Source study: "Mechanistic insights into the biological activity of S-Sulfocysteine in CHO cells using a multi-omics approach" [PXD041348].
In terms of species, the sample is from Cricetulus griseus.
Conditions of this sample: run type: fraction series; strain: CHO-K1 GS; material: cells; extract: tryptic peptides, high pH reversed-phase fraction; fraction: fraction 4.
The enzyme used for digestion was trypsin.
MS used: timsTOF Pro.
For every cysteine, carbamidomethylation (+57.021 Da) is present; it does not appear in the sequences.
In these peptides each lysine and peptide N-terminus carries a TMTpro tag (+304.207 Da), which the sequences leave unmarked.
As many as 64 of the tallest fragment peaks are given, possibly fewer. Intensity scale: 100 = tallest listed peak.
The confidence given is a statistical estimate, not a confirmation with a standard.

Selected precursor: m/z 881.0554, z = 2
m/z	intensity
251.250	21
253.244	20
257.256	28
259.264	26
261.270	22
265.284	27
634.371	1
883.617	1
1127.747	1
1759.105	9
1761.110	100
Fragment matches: 1761.110 p, 883.617 y2, 1127.747 y4, 634.371 b3
Sequence: TLDMIKK
ID confidence: fairly confident
PTMs: only the fixed ones
Elemental formula: C61[13C]21H144N12[15N]6O20S
Theoretical neutral mass: 1760.1052 Da
Intensity explained: 40%
Bond coverage: 2 of 6
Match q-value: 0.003
From protein: Endoplasmin (Hsp90b1, G3HQM6)
Position in protein: 468-474
Organism: Cricetulus griseus
Residues the ladder does not order: T1-D3, M4-I5